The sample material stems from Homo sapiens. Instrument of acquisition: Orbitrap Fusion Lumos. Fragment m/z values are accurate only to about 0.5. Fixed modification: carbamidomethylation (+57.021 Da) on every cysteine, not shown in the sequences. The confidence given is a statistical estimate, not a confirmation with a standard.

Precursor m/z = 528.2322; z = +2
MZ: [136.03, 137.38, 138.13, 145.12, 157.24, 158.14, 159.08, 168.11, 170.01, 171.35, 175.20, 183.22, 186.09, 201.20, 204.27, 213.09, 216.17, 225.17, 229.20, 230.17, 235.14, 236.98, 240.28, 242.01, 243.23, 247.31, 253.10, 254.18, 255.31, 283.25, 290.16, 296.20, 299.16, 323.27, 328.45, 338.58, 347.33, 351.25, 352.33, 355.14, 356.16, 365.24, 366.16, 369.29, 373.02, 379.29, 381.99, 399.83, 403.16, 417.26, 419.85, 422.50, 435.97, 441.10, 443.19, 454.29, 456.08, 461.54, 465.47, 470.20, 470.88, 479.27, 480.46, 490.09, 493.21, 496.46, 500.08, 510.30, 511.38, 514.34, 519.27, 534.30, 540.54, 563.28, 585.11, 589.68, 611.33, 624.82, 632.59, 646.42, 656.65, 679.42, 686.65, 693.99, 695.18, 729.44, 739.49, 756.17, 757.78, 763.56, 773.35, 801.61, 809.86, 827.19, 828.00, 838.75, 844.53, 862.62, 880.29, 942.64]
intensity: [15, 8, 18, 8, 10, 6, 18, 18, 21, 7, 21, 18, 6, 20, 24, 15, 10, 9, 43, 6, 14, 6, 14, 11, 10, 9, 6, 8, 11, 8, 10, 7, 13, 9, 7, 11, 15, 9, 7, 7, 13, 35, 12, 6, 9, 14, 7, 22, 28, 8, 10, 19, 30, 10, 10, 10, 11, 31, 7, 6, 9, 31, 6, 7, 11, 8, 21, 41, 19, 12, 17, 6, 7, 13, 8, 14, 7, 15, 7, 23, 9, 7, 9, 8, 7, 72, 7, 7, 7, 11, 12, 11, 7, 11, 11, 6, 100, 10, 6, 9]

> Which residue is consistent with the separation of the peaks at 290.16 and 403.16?
That is a gap of 113.00, so it matches leucine or isoleucine (L/I) (residue mass 113.08).

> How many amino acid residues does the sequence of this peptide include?
The peptide is 8 residues long.

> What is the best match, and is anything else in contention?
#1 IDT[+79.9663]GWLDR 0.99

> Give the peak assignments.
175.20 y1; 290.16 y2; 403.16 y3; 646.42 y5; 229.20 b2; 157.24 y1-18; 729.44 y6-98; 365.24 y6-98^2; 844.53 y7-98; 369.29 b4-98; 201.20 a2; 479.27 precursor-98^2; 519.27 precursor-18^2; 159.08 imm(W)

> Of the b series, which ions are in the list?
b2.

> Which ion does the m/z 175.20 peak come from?
m/z 175.20, ion y1, the last residue (R), charge 1+.

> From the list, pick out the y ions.
y1, y2, y3 and y5.

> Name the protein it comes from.
Acetyl-CoA carboxylase 1 (ACACA, Q13085), residues 608 to 615.